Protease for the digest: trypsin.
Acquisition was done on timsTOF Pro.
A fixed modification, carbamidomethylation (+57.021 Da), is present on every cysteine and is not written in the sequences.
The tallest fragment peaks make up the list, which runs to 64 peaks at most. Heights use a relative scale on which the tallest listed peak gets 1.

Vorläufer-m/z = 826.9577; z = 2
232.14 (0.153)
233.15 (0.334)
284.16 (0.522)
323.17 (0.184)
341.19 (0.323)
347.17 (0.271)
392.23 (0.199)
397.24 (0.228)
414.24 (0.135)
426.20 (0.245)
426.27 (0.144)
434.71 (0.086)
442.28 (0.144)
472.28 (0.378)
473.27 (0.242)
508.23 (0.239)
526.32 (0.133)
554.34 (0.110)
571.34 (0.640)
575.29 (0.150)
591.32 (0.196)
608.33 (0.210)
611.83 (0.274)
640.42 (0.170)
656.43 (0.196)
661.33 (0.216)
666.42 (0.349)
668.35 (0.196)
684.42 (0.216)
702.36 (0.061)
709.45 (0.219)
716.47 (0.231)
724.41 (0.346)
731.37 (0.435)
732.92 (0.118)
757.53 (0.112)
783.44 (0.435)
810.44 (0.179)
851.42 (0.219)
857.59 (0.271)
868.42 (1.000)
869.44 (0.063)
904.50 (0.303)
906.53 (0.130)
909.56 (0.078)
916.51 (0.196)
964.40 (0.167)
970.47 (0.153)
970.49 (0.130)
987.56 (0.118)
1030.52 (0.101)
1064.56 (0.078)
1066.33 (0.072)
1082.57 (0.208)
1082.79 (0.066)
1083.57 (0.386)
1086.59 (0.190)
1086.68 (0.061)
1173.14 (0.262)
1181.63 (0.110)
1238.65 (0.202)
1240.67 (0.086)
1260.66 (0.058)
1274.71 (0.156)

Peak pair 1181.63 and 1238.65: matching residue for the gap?
Between the peaks lies a gap of 57.02, matching glycine (G), for which the residue mass is 57.02.

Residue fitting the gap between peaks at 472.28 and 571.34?
That is a gap of 99.06, so it matches valine (V) (residue mass 99.07).

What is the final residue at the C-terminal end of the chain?
R (arginine).

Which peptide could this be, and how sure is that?
STLLGVLTHGVLDDGR (firm)

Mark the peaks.
y2 = 232.14, y3 = 347.17, y7 = 731.37, y8 = 868.42, y8^2+ = 434.71, y10 = 1082.57, y11 = 1181.63, y11^2+ = 591.32, y12 = 1238.65, y14^2+ = 732.92, y15^2+ = 783.44, b5 = 472.28, b6 = 571.34, b7 = 684.42, y8-NH3 = 851.42, y8-NH3^2+ = 426.20, y10-H2O = 1064.56, y14-NH3^2+ = 724.41, b3-H2O = 284.16, b4-H2O = 397.24, b7-H2O = 666.42

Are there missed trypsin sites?
The peptide contains none.

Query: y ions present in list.
y2, y3, y7, y8, y10, y11, y12, y14 and y15.

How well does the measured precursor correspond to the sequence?
Calculated m/z: 826.9519; error: +7.0 ppm.